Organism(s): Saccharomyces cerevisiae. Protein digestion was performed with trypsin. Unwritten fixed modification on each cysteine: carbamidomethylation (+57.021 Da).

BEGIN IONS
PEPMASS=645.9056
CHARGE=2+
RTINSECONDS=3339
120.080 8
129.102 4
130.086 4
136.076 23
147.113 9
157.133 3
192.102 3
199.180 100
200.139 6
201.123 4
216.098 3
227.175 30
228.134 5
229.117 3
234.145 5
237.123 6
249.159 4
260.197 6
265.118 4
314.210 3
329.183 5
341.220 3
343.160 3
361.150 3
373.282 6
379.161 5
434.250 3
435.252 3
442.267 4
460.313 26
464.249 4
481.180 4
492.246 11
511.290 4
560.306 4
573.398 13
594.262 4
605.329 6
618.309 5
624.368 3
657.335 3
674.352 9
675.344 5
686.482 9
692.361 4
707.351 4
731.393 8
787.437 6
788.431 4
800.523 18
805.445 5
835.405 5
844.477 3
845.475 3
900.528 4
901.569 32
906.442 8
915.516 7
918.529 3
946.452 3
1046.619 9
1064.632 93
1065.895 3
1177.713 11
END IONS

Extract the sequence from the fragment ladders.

In neutral form, the 2+ precursor at m/z 645.9056 has a mass of 1289.797 Da.

y-ion ladder, read starting at the C-terminus, from H2O plus a proton (19.018):
y1 147.113: +128.095 = K
y2 260.197: +113.084 = L/I
y3 373.282: +113.085 = L/I
y4 460.313: +87.031 = S
y5 573.398: +113.085 = L/I
y6 686.482: +113.084 = L/I
y7 800.523: +114.041 = N
y8 901.569: +101.046 = T
y9 1064.632: +163.063 = Y
y10 1177.713: +113.081 = L/I
Beyond the last y ion, up to the whole peptide (MH+): 113.09 = L/I

b series (read from the N-terminus; start 1.007, a proton):
b2 227.175: +226.168 = a gap consistent with L/I + L/I
b ion 605.329: +378.154 = an unassigned stretch
b ion 918.529: +313.200 = an unassigned stretch
Remaining mass between the last b ion and MH+ - H2O: 354.26 = an unassigned stretch

Record: peptide IIYTNLISLLK, matched; mass 1289.796 Da, calculated. These steps cannot tell L from I.

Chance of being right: 99%
Identified fragments: y1-H2O (129.102), y1-NH3 (130.086), immonium Y (136.076), y1 (147.113), a2 (199.180), internal-NL-CO (200.139), internal-IS (201.123), internal-TN (216.098), b2 (227.175), internal-NL (228.134), internal-YT-CO (237.123), y2 (260.197), internal-YT (265.118), internal-LIS (314.210), internal-TNL (329.183), internal-NLI (341.220), internal-YTN-H2O (361.150), y3 (373.282), internal-YTN (379.161), internal-TNLI (442.267), y4 (460.313), internal-IYTN (492.246), y5 (573.398), b5 (605.329), y6 (686.482), y7 (800.523), b8-H2O (900.528), y8 (901.569), b8 (918.529), y9-H2O (1046.619), y9 (1064.632), y10 (1177.713)
Probably co-isolated: NDNHIIQAIALLDQLDK, 3+, precursor 645.35. Ions: b4 (481.180), b5 (594.262), y5 (618.309), b6 (707.351), y6 (731.393), b7 (835.405), y7 (844.477), b8 (906.442), y8 (915.516)